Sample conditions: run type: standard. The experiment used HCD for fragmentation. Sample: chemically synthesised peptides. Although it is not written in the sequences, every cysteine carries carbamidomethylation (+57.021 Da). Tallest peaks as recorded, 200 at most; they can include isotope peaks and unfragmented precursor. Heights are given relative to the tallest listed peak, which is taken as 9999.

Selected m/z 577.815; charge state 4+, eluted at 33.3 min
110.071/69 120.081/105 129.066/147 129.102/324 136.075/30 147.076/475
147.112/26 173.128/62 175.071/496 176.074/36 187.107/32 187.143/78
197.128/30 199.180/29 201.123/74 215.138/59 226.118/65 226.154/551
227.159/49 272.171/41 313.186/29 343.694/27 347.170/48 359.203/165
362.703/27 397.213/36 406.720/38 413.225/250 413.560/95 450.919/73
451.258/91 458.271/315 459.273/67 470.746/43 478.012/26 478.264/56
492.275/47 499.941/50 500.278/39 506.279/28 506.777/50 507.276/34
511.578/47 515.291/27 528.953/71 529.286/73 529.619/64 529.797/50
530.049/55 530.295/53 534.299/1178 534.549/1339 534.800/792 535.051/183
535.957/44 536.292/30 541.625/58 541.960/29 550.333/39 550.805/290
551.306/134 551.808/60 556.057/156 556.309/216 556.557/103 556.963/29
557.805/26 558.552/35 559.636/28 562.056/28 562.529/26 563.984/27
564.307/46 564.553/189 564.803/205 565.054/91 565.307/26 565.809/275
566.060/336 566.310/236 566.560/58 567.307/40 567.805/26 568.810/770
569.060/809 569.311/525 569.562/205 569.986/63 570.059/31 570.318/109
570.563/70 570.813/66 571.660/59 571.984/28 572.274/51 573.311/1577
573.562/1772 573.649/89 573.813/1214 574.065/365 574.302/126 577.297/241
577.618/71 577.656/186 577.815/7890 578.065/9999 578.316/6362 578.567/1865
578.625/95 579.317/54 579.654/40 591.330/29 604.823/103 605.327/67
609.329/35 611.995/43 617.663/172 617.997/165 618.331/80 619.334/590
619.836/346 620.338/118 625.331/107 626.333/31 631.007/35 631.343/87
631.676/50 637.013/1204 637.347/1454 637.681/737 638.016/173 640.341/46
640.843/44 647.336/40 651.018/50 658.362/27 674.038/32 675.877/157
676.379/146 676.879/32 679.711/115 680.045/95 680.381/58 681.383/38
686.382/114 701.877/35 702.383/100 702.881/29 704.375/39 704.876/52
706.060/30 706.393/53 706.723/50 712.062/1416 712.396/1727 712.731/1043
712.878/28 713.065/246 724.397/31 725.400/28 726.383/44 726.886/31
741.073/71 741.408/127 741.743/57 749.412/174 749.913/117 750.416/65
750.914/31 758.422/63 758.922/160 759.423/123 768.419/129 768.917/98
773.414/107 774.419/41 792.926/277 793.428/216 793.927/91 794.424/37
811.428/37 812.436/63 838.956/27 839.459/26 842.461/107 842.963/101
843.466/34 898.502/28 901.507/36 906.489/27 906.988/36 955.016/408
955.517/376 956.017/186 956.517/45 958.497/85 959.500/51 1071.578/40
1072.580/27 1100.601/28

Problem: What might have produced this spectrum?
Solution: SSPKPQVSFLHAQKSLDVSPR, confident, 99%

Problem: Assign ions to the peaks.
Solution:
imm(H) 110.071
imm(F) 120.081
a2+ 147.076
int. SL-CO 173.128
b2+ 175.071
b2+ M+1 176.074
int. VS 187.107
int. SL 201.123
int. PQ 226.118
int. PK 226.154
int. PK M+1 227.159
y2+ 272.171
int. SPK 313.186
y6++ 343.694
y3+ 359.203
b7++ 362.703
b8-H2O++ 397.213
y11+++ 413.225
y11+++ M+1 413.560
y12+++ 450.919
y8++ 451.258
y4+ 458.271
y4+ M+1 459.273
b9-H2O++ 470.746
y13+++ 499.941
y13+++ M+1 500.278
y9-H2O++ 506.279
y9-NH3++ 506.777
y9-NH3++ M+1 507.276
y9++ 515.291
y14+++ 528.953
y14+++ M+1 529.286
y14+++ M+2 529.619
y19++++ 534.299
y19++++ M+1 534.549
y19++++ M+2 534.800
y19++++ M+3 535.051
b15+++ 541.625
b15+++ M+1 541.960
int. PKPQV 550.333
y10++ 550.805
y10++ M+1 551.306
y10++ M+2 551.808
y20++++ 556.057
y20++++ M+1 556.309
y20++++ M+2 556.557
p-H2O++++ 573.311
p-NH3++++ 573.562
p-NH3++++ M+1 573.813
p-NH3++++ M+2 574.065
p++++ 577.815
p++++ M+1 578.065
p++++ M+2 578.316
p++++ M+3 578.567
b11++ 604.823
b11++ M+1 605.327
b17+++ 617.663
b17+++ M+1 617.997
b17+++ M+2 618.331
y11++ 619.334
y11++ M+1 619.836
y11++ M+2 620.338
b6+ 625.331
b6+ M+1 626.333
b12-H2O++ 631.343
y17+++ 637.013
y17+++ M+1 637.347
y17+++ M+2 637.681
y17+++ M+3 638.016
b12++ 640.341
b12++ M+1 640.843
y12++ 675.877
y12++ M+1 676.379
y12++ M+2 676.879
y18+++ 679.711
y18+++ M+1 680.045
y18+++ M+2 680.381
y6+ 686.382
b13++ 704.375
b13++ M+1 704.876
b7-H2O+ 706.393
y19+++ 712.062
y19+++ M+1 712.396
y19+++ M+2 712.731
y19+++ M+3 713.065
b7+ 724.397
b7+ M+1 725.400
y20+++ 741.073
y20+++ M+1 741.408
y20+++ M+2 741.743
y13++ 749.412
y13++ M+1 749.913
y13++ M+2 750.416
y13++ M+3 750.914
b14++ 768.419
b14++ M+1 768.917
y7+ 773.414
y7+ M+1 774.419
y14++ 792.926
y14++ M+1 793.428
y14++ M+2 793.927
y14++ M+3 794.424
b8+ 811.428
y15++ 842.461
y15++ M+1 842.963
y15++ M+2 843.466
y8+ 901.507
y16++ 906.489
y16++ M+1 906.988
y17++ 955.016
y17++ M+1 955.517
y17++ M+2 956.017
y17++ M+3 956.517
b9+ 958.497
b9+ M+1 959.500
b10+ 1071.578
b10+ M+1 1072.580
y10+ 1100.601